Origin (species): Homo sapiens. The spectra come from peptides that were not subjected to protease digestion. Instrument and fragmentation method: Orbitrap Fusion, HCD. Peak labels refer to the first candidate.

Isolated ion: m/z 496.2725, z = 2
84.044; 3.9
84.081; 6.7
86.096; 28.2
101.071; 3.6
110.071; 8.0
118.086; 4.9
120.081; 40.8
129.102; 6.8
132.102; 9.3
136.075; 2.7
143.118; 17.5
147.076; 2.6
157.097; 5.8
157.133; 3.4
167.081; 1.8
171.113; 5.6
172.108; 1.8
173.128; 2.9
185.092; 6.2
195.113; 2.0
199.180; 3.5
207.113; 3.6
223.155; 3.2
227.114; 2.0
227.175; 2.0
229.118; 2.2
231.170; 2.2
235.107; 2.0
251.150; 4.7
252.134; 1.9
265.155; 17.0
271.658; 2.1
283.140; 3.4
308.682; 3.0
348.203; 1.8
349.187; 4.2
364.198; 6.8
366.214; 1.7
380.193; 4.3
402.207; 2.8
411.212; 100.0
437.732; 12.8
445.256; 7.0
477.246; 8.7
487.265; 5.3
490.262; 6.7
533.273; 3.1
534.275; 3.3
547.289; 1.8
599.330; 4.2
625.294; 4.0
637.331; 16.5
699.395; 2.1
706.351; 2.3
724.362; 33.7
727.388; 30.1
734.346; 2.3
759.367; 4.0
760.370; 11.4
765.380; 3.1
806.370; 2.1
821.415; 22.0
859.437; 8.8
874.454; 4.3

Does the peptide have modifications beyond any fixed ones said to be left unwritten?
None to report.

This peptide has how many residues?
It contains 9 residues.

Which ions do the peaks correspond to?
118.086 y1 +V | 265.155 y2 +F | 547.289 y5 +PGQ | 251.150 b2 +HL | 348.203 b3 +P | 445.256 b4 +P | 271.658 b5++ +P | 599.330 b6 +G | 727.388 b7 +Q | 364.198 b7++ | 874.454 b8 +F | 437.732 b8++ | 724.362 y7-NH3 | 223.155 a2 | 699.395 a7 | 487.265 prec-H2O++ | 195.113 internal PP | 252.134 internal PPG | 283.140 internal PGQ | 349.187 internal PPPG | 380.193 internal PPGQ | 477.246 internal PPPGQ | 84.044 imm(Q-NH3) | 86.096 imm(L/I) | 101.071 imm(Q) | 110.071 imm(H) | 120.081 imm(F)

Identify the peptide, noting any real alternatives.
  HLPPPGQFV (confidence 0.99)